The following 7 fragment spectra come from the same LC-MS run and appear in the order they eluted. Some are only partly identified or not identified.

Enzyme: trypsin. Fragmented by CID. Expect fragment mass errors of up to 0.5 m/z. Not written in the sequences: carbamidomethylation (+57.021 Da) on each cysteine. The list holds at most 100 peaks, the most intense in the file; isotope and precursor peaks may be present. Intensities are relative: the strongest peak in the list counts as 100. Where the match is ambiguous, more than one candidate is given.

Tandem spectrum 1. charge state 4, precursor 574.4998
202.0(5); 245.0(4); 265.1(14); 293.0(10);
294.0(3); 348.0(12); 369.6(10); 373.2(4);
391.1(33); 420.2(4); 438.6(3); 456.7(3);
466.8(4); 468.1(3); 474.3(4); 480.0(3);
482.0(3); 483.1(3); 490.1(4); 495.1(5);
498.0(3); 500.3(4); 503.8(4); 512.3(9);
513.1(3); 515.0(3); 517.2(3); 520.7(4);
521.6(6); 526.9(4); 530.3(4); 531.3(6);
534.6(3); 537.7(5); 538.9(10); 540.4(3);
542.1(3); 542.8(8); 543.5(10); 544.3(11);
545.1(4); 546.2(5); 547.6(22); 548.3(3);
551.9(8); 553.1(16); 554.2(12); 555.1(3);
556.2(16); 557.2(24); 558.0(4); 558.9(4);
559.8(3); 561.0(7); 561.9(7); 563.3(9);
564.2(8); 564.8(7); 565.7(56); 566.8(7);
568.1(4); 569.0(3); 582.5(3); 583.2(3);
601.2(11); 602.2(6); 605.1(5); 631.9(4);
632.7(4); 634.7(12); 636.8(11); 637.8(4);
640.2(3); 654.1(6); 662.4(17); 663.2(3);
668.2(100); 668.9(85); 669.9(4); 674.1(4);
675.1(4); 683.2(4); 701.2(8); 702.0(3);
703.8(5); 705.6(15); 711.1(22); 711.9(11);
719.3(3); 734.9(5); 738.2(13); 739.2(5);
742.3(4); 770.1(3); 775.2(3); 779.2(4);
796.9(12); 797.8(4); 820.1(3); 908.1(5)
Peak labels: [(738.2, "y6"), (369.6, "y6(2+)"), (543.5, "y9(2+)"), (601.2, "y10(2+)"), (636.8, "y11(2+)"), (634.7, "y16(3+)"), (668.2, "y17(3+)"), (293.0, "b2"), (512.3, "b8(2+)"), (547.6, "b9(2+)"), (538.9, "b9-18(2+)"), (265.1, "a2"), (739.2, "y6+i")]
Interpretation: YETRPSCEADSCTPSEHLR
Chance of being right: 98%
Share of listed intensity explained: 26%; Measured neutral mass: 2293.970 Da

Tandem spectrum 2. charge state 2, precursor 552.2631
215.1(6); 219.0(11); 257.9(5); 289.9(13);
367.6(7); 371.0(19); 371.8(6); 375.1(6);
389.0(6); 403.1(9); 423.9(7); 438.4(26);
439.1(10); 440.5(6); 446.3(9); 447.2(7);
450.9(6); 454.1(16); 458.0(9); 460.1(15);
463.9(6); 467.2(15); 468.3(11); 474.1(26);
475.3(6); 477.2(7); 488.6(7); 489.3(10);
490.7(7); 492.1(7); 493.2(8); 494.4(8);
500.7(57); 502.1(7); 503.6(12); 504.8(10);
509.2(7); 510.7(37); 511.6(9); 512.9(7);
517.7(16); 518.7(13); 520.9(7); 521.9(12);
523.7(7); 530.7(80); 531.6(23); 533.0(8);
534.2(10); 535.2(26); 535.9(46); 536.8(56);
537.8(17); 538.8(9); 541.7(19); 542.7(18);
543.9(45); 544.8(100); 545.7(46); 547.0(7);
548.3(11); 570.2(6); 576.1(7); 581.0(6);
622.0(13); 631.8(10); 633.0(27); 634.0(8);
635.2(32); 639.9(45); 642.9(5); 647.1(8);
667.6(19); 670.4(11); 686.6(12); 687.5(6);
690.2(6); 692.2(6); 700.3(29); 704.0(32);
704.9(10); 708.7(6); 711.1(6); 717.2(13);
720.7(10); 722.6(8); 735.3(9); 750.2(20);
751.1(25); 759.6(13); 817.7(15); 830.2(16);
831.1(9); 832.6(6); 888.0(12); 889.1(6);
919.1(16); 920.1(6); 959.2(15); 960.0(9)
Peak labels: no ion series assigned
Interpretation: unassigned
Measured neutral mass: 1102.512 Da

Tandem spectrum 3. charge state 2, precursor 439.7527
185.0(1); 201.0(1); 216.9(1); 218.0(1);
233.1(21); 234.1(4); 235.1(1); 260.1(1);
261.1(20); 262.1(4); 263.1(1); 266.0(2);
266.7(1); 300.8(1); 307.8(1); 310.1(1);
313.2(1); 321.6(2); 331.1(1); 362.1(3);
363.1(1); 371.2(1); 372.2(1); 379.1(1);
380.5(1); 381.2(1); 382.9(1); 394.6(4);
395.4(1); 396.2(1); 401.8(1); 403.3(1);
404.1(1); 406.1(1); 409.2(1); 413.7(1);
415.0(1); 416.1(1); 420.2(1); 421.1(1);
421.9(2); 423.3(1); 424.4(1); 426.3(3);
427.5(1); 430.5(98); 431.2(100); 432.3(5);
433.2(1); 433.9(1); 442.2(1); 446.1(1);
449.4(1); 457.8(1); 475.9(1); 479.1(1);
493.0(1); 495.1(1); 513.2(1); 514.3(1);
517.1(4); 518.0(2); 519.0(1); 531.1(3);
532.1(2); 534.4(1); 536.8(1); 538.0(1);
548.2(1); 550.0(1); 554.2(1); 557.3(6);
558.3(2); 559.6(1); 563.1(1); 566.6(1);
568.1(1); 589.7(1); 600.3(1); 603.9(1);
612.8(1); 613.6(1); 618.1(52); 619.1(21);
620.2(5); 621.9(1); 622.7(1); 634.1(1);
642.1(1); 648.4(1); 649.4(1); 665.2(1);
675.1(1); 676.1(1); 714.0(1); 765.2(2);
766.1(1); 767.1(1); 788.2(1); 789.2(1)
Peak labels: no ion series assigned
Interpretation: unknown
Measured neutral mass: 877.491 Da

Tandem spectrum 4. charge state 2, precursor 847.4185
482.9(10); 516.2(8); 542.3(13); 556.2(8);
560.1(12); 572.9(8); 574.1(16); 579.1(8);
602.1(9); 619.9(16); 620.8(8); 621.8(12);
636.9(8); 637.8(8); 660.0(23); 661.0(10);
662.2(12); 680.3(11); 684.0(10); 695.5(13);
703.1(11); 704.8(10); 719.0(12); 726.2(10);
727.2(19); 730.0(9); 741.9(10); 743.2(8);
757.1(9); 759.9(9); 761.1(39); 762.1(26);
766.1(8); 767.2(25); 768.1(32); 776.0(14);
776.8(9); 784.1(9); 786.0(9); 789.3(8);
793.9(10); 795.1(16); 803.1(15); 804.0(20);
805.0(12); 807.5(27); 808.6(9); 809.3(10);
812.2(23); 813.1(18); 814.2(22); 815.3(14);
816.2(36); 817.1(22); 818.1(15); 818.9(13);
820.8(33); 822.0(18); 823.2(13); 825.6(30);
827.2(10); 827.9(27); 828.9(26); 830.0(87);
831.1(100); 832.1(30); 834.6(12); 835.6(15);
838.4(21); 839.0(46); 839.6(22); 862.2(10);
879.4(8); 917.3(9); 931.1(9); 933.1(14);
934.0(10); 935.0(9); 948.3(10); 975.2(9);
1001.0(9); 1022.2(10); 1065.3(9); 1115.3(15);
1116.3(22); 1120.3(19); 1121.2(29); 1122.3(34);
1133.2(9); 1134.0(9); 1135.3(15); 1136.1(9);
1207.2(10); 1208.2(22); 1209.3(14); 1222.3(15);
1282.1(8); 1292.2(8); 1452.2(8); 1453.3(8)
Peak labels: [(761.1, "y7"), (574.1, "b5"), (556.2, "b5-18"), (816.2, "b7-18"), (838.4, "prec-18(2+)"), (817.1, "b7-18+i")]
Interpretation: VNCISPYVTPTPM[+15.9949]AK
Chance of being right: 35%
Measured neutral mass: 1692.822 Da

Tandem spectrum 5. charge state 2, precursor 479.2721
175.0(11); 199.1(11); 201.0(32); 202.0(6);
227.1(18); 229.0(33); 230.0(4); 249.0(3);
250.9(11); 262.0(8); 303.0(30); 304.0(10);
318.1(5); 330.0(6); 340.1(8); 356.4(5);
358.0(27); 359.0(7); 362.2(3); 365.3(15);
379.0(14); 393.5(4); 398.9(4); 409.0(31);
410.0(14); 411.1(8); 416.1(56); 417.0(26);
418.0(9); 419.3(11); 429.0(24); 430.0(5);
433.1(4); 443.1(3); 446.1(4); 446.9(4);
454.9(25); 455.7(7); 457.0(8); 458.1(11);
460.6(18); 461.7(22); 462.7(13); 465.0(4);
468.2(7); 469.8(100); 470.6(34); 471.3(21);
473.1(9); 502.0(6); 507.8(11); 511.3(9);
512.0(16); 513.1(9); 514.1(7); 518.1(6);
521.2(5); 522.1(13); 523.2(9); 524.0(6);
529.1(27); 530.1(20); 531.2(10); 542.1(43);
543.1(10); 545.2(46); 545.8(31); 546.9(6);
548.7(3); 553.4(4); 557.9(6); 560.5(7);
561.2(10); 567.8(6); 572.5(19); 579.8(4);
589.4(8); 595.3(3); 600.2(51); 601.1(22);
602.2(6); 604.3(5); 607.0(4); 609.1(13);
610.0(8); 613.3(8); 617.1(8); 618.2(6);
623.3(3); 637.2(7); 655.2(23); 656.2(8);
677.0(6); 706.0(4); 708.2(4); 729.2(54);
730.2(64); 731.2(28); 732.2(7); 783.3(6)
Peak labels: no ion series assigned
Interpretation: none found
Measured neutral mass: 956.530 Da

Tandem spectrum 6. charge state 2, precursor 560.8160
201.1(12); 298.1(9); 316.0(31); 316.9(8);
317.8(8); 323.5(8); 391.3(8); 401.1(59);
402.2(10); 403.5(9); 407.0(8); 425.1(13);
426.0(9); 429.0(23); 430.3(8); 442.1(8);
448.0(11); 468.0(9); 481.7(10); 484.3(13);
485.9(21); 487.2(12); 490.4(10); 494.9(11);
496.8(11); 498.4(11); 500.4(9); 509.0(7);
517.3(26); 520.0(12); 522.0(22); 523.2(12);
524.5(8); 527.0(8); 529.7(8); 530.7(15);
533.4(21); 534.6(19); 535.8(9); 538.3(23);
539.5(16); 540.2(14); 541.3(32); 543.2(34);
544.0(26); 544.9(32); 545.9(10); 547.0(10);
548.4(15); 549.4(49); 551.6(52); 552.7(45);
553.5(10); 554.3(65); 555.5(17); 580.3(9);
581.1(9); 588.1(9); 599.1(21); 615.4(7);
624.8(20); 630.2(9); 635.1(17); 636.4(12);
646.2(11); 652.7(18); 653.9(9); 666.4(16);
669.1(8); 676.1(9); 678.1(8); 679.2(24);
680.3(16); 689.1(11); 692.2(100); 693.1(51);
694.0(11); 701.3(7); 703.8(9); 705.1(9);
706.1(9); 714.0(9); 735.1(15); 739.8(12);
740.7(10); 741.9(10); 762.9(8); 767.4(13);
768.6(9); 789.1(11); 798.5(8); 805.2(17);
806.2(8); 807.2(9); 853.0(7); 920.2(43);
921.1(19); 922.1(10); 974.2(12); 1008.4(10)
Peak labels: [(407.0, "y3"), (522.0, "y4"), (635.1, "y5"), (692.2, "y6"), (805.2, "y7"), (920.2, "y8"), (201.1, "b2"), (316.0, "b3"), (429.0, "b4"), (599.1, "b6"), (714.0, "b7"), (974.2, "b9"), (468.0, "b5-18"), (581.1, "b6-18"), (401.1, "a4"), (551.6, "prec-18(2+)"), (693.1, "y6+i"), (806.2, "y7+i"), (921.1, "y8+i")]
Interpretation: LSDIGLDFIK
Chance of being right: 70%
Measured neutral mass: 1119.617 Da

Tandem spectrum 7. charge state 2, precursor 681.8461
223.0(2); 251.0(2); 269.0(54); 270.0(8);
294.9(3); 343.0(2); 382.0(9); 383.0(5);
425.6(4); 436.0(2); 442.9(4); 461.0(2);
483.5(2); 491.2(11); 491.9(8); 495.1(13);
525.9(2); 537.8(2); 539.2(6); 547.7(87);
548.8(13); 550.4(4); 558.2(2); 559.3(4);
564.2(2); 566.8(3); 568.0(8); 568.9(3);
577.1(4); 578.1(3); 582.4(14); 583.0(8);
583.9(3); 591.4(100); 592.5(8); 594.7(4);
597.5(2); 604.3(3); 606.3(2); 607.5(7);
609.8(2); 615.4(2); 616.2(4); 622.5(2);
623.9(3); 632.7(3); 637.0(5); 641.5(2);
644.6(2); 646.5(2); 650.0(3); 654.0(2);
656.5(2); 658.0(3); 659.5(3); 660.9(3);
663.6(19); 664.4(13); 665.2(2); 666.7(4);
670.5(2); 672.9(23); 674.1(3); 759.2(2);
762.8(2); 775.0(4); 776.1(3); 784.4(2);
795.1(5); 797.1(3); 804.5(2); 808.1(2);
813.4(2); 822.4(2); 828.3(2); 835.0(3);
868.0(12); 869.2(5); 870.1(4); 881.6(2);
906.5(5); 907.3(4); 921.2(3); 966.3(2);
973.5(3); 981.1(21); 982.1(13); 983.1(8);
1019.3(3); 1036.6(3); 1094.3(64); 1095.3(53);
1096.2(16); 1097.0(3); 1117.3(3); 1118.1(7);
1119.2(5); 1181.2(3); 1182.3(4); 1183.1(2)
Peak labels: no ion series assigned
Interpretation: none found
Measured neutral mass: 1361.678 Da